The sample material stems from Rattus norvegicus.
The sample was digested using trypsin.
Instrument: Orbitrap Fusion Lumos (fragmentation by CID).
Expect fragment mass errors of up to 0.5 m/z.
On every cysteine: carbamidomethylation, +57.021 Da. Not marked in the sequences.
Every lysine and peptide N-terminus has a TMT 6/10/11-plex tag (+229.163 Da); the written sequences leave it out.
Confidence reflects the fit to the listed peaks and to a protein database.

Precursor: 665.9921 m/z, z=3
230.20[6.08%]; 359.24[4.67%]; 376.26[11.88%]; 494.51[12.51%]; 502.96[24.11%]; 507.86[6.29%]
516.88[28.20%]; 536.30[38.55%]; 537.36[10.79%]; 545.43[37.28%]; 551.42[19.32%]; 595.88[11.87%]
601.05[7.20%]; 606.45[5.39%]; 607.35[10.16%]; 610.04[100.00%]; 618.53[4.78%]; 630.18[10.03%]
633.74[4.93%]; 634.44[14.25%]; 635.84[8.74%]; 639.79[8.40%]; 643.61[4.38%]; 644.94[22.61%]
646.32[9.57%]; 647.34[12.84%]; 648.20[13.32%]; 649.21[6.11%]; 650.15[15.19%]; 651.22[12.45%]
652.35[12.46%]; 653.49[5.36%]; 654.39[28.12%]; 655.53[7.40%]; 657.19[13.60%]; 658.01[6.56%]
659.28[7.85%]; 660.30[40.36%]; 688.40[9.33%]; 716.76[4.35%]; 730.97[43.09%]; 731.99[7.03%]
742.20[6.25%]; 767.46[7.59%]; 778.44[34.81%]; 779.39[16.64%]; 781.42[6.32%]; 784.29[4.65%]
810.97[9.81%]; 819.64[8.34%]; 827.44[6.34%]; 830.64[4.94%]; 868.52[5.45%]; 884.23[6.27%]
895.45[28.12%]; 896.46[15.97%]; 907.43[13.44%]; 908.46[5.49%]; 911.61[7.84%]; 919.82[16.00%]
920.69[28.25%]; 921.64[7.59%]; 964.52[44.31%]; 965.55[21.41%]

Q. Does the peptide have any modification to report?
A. None.

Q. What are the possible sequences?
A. EFTCQHGELECK - confident

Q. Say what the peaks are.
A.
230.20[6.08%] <?>; 359.24[4.67%] <?>; 376.26[11.88%] <y1>; 494.51[12.51%] <?>; 502.96[24.11%] <?>; 507.86[6.29%] <b6-18^2>
516.88[28.20%] <b6^2>; 536.30[38.55%] <y2>; 537.36[10.79%] <y2 M+1>; 545.43[37.28%] <b7^2>; 551.42[19.32%] <y7^2>; 595.88[11.87%] <?>
601.05[7.20%] <?>; 606.45[5.39%] <y8-18^2>; 607.35[10.16%] <b3>; 610.04[100.00%] <b8^2>; 618.53[4.78%] <?>; 630.18[10.03%] <?>
633.74[4.93%] <?>; 634.44[14.25%] <?>; 635.84[8.74%] <?>; 639.79[8.40%] <?>; 643.61[4.38%] <?>; 644.94[22.61%] <?>
646.32[9.57%] <?>; 647.34[12.84%] <y3-18>; 648.20[13.32%] <?>; 649.21[6.11%] <?>; 650.15[15.19%] <?>; 651.22[12.45%] <?>
652.35[12.46%] <?>; 653.49[5.36%] <?>; 654.39[28.12%] <?>; 655.53[7.40%] <?>; 657.19[13.60%] <?>; 658.01[6.56%] <?>
659.28[7.85%] <?>; 660.30[40.36%] <p-18^3>; 688.40[9.33%] <?>; 716.76[4.35%] <?>; 730.97[43.09%] <b10^2>; 731.99[7.03%] <?>
742.20[6.25%] <?>; 767.46[7.59%] <b4>; 778.44[34.81%] <y4>; 779.39[16.64%] <y4 M+1>; 781.42[6.32%] <?>; 784.29[4.65%] <?>
810.97[9.81%] <b11^2>; 819.64[8.34%] <y11^2>; 827.44[6.34%] <?>; 830.64[4.94%] <?>; 868.52[5.45%] <?>; 884.23[6.27%] <?>
895.45[28.12%] <b5>; 896.46[15.97%] <b5 M+1>; 907.43[13.44%] <y5>; 908.46[5.49%] <y5 M+1>; 911.61[7.84%] <?>; 919.82[16.00%] <?>
920.69[28.25%] <?>; 921.64[7.59%] <?>; 964.52[44.31%] <y6>; 965.55[21.41%] <y6 M+1>